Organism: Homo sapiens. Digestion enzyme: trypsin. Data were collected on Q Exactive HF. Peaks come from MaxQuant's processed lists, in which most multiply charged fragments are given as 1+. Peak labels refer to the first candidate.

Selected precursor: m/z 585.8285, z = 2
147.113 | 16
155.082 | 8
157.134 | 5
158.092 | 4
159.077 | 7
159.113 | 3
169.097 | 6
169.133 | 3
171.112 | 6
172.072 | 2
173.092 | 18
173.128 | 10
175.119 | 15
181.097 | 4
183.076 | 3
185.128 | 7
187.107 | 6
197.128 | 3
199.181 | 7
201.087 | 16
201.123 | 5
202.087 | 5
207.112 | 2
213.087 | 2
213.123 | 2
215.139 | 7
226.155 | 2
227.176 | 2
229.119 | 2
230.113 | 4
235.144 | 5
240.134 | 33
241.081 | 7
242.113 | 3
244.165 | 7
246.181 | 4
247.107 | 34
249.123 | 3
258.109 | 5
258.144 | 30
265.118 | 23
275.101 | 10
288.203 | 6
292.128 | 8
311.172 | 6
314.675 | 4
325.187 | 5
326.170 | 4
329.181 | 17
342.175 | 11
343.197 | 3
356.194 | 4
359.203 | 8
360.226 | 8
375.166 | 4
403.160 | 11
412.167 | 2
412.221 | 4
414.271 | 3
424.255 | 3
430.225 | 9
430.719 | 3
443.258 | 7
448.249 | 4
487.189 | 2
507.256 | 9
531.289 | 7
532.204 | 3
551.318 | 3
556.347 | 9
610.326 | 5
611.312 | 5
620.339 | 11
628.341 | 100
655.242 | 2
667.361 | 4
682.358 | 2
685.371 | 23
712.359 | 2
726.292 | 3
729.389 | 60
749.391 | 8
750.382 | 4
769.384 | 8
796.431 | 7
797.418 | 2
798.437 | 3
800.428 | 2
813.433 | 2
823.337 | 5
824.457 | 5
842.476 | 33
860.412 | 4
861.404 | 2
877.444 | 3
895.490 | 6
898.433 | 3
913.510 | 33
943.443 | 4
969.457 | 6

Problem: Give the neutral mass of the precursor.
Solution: 1169.642 Da, obtained as 2 × (m/z − 1.00728).

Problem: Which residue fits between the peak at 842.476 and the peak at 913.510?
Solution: Delta = 71.034; match: alanine (A) (residue mass 71.037).

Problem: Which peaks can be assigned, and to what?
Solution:
175.119: y1
359.203: y3
531.289: y5
628.341: y6
314.675: y6 2+
729.389: y7
842.476: y8
913.510: y9
159.077: b2
258.144: b3
329.181: b4
158.092: y1-NH3
342.175: y3-NH3
610.326: y6-H2O
611.312: y6-NH3
712.359: y7-NH3
356.194: y7-H2O 2+
824.457: y8-H2O
448.249: y9-H2O 2+
240.134: b3-H2O
311.172: b4-H2O
424.255: b5-H2O
155.082: internal TA-H2O
157.134: internal AL-CO
159.113: internal SV-CO
169.097: internal AP
171.112: internal VA
173.092: internal TA
185.128: internal AL
187.107: internal SV
197.128: internal LT-H2O
215.139: internal LT

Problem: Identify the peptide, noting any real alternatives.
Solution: ASVALTPTAPSR
Confidence: confident

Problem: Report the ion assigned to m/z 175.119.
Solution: Ion y1 is the peak at m/z 175.119: the last residue (R), charge 1+.

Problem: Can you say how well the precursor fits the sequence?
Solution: The deviation from the calculated m/z of 585.8275 is +1.7 ppm.

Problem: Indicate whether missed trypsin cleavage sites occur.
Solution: Zero missed sites.

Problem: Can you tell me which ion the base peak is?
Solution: At m/z 628.341 the ion is y6, which denotes the last 6 residues (PTAPSR), charge 1+.